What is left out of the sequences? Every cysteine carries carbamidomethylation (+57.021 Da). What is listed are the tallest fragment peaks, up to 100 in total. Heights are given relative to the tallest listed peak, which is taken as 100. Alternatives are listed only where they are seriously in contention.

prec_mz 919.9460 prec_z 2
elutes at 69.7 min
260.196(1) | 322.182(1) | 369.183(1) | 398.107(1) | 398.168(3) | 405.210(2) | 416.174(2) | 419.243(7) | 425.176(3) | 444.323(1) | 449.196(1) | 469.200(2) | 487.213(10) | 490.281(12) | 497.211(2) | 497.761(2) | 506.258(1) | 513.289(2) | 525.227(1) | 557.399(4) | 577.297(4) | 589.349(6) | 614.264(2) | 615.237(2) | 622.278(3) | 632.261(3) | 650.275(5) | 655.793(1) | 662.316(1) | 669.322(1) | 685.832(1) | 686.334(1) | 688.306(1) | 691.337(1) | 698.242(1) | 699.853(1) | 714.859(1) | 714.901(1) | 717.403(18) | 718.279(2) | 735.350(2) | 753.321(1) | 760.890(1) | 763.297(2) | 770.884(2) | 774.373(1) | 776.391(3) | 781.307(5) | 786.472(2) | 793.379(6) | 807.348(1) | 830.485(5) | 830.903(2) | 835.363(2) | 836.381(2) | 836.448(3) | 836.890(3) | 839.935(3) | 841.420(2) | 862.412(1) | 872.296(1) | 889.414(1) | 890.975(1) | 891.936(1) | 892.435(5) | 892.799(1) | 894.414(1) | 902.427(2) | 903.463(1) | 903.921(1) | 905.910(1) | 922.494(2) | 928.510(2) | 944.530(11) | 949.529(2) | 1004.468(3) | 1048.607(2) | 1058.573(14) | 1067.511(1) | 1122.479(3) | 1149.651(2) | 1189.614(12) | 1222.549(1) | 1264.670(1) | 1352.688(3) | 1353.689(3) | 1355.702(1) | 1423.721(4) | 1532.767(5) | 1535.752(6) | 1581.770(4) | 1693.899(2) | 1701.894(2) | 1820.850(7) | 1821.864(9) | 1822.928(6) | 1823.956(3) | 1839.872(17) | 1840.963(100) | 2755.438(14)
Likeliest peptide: GTEQAYMNNIQVAMLR
Assignment confidence: confident
Mods: none
Elemental formula: C77H127N23O25S2
Monoisotopic mass: 1837.8815 Da
Mass error: -2.2 ppm
Share of listed intensity explained: 32%
Backbone bonds with an ion: 11 of 15
Residues the ladder does not order: G1-E3, M14-R16
Fragment annotation: 398.168 b4-H2O, 416.174 b4, 419.243 y3, 469.200 b5-H2O, 487.213 b5, 490.281 y4, 589.349 y5, 622.278 a6, 632.261 b6-H2O, 650.275 b6, 717.403 y6, 753.321 a7, 763.297 b7-H2O, 776.391 y13++, 781.307 b7, 830.485 y7, 944.530 y8, 1058.573 y9, 1122.479 b10, 1189.614 y10, 1352.688 y11, 1353.689 y11 iso1, 1423.721 y12

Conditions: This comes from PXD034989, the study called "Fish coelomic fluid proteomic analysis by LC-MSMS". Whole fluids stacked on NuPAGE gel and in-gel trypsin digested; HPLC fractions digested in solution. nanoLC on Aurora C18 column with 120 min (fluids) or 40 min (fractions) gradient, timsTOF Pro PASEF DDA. The digest was prepared with trypsin. Run on timsTOF Pro.